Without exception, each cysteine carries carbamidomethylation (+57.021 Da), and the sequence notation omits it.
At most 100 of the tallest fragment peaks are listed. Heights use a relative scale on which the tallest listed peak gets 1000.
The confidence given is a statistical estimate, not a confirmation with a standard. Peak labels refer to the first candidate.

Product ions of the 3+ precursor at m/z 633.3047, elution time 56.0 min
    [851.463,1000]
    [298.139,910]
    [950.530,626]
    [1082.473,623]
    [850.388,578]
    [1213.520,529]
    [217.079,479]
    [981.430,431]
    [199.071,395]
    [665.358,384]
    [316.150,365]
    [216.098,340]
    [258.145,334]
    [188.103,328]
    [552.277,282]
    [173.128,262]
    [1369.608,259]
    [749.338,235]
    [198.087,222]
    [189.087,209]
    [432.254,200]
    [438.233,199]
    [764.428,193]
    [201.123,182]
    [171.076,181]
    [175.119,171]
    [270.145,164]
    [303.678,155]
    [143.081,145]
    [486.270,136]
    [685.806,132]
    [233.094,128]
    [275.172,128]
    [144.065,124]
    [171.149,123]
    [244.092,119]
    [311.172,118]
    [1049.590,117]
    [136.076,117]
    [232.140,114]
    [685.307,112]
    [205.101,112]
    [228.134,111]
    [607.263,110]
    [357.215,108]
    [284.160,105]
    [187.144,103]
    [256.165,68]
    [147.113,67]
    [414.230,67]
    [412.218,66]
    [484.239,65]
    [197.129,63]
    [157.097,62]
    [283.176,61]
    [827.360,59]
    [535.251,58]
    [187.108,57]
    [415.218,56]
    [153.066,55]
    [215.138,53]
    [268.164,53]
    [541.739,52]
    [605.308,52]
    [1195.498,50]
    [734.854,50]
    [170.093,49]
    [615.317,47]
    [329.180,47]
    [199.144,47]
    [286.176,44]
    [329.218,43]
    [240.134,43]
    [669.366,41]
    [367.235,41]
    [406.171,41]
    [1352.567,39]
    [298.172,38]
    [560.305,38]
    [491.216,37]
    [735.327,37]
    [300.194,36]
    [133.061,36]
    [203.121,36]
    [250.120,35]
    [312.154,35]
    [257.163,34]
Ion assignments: 175.12 y1 | 188.10 a2 | 198.09 b2-H2O | 199.07 b2-NH3 | 216.10 b2 | 240.13 internal-TVG-H2O | 256.17 internal-VGV | 258.15 internal-TVG | 311.17 b3-H2O | 312.15 b3-NH3 | 329.18 b3 | 357.22 internal-TVGV | 412.22 b4-H2O | 432.25 y3 | 491.22 y8^2+ | 541.74 y9^2+ | 607.26 y10^2+ | 685.31 y12^2+ | 685.81 y12^2+ M+1 | 734.85 y13^2+ | 749.34 y6 | 850.39 y7 | 981.43 y8 | 1082.47 y9 | 1195.50 y10-H2O | 1213.52 y10 | 1352.57 y12-NH3 | 1369.61 y12
Peptide: NTLTVGVMTMTDSDKER, confident
Modified residues: none
Molecular formula: C76H132N22O30S2
Calculated monoisotopic mass: 1896.8921 Da
Precursor error: +0.1 ppm
Explained intensity: 40%
Bond coverage: 11 of 16
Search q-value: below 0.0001

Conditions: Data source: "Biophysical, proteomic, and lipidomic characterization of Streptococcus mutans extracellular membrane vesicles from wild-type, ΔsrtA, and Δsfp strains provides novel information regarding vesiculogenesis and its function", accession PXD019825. The material is from Streptococcus mutans serotype C. Sample details: material: cytoplasmic membrane; medium: Terleckyj defined medium; genotype: wild type. Protease for the digest: trypsin. The instrument used was Q Exactive HF.